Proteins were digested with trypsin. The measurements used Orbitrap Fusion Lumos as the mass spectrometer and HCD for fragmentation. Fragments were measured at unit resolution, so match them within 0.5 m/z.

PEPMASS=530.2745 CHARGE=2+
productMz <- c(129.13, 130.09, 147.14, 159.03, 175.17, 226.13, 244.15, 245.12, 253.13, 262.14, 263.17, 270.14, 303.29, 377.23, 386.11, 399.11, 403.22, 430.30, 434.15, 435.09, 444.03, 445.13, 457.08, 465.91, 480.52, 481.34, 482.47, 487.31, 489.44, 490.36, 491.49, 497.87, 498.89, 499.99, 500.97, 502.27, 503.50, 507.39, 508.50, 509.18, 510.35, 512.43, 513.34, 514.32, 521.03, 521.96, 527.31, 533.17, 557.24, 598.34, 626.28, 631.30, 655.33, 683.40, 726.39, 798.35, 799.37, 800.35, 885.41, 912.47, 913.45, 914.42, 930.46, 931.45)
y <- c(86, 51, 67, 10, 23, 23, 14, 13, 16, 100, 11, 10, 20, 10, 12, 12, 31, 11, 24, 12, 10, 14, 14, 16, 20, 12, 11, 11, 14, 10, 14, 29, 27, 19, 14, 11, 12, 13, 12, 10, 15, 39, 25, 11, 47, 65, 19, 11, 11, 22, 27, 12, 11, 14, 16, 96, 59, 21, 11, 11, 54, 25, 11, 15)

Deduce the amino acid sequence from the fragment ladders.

The 2+ precursor ion, m/z 530.2745, has neutral mass 1058.534 Da.

y ladder from the C-terminus, baseline water + proton = 19.018:
y1 147.14: +128.12 = K/Q
y2 262.14: +115.00 = D
y3 377.23: +115.09 = D
y4 434.15: +56.92 = G
y5 533.17: +99.02 = V
Between the last y ion and the whole peptide (MH+): 526.37 = an unresolved gap

b series read N-terminus first; origin at a proton (1.007):
b2 270.14: +269.13 = a gap that could be L/I + R
b3 399.11: +128.97 = E
b4 527.31: +128.20 = K/Q
b5 626.28: +98.97 = V
b6 683.40: +57.12 = G
b7 798.35: +114.95 = D
b8 913.45: +115.10 = D
Subtracting water and the last b ion from MH+: 128.08 = K/Q

What the steps support is [gap 269.13]E(K/Q)VGDD(K/Q); they leave the rest open.

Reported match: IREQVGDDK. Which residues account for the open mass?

IR accounts for the 269.13 gap (calc. 269.185).
Whole peptide: calculated 1058.536 Da, measured 1058.534.

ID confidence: 99%
Marked peaks: 129.13 is y1-H2O | 147.14 is y1 | 244.15 is y2-H2O | 253.13 is b2-NH3 | 262.14 is y2 | 270.14 is b2 | 377.23 is y3 | 399.11 is b3 | 434.15 is y4 | 521.03 is precursor-H2O++ | 527.31 is b4 | 533.17 is y5 | 626.28 is b5 | 683.40 is b6 | 798.35 is b7 | 799.37 is b7 13C | 913.45 is b8 | 914.42 is b8 13C